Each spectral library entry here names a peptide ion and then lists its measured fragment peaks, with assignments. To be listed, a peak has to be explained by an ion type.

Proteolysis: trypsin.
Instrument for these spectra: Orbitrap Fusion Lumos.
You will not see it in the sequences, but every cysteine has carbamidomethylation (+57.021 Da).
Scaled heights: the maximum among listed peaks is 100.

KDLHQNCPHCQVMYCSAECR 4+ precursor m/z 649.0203
101.070 2 imm Q
104.052 6 imm M
110.070 2 imm H
131.081 2 internal SA-28
133.042 13 imm C(cam)
136.075 36 imm Y
159.076 2 internal SA
175.118 6 y1
289.096 2 internal CQ
318.123 6 y2-17
335.150 19 y2
391.654 3 y6^2
464.194 19 y3
494.272 4 b4
535.228 26 y4
604.247 3 y5-18
622.260 71 y5
645.772 15 b10^2
782.287 45 y6
896.391 4 b7
945.352 27 y7
1076.390 7 y8
1130.514 11 b9
1418.604 85 b11
1489.674 59 a12
1500.645 7 b12-17
1517.669 100 b12
1631.694 12 b13-17
1648.707 51 b13
1811.779 14 b14
Probability correct: 0.99

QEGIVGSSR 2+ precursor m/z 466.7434
101.070 7 a1
102.055 2 imm E
143.118 18 internal GI-28
158.091 4 y1-17
171.113 3 internal GI
175.118 11 y1
230.113 12 a2
240.097 15 b2-18
241.080 11 b2-17
245.124 5 y2-17
258.109 8 b2
262.150 3 y2
297.118 8 b3-18
298.101 4 b3-17
315.129 6 b3
332.157 2 y3-17
349.183 4 y3
388.193 4 y4-18
389.177 7 y4-17
406.203 84 y4
410.202 9 b4-18
411.187 5 b4-17
488.245 5 y5-17
505.271 100 y5
509.269 3 b5-18
618.355 6 y6
657.371 2 y7-18
675.377 77 y7
786.409 3 y8-18
804.423 12 y8
Probability correct: 0.99

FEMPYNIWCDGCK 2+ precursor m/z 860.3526
102.055 2 imm E
104.052 7 imm M
120.081 35 imm F
129.102 5 y1-18
130.086 3 y1-17
136.075 7 imm Y
147.113 6 y1
159.091 4 imm W
200.139 4 internal NI-28
228.134 3 internal NI
233.128 22 internal PY-28
249.122 72 a2
261.122 17 internal PY
277.117 100 b2
307.142 5 y2
364.164 27 y3
375.165 36 internal PYN
392.162 5 internal MPY
479.193 16 y4
488.250 15 internal PYNI
621.206 4 y5-18
639.222 41 y5
648.266 5 y10-17^2
722.298 3 y11^2
807.283 4 y6-18
825.298 85 y6
938.391 25 y7
1052.428 42 y8
1215.493 23 y9
1312.548 54 y10
1443.568 4 y11
Probability correct: 0.99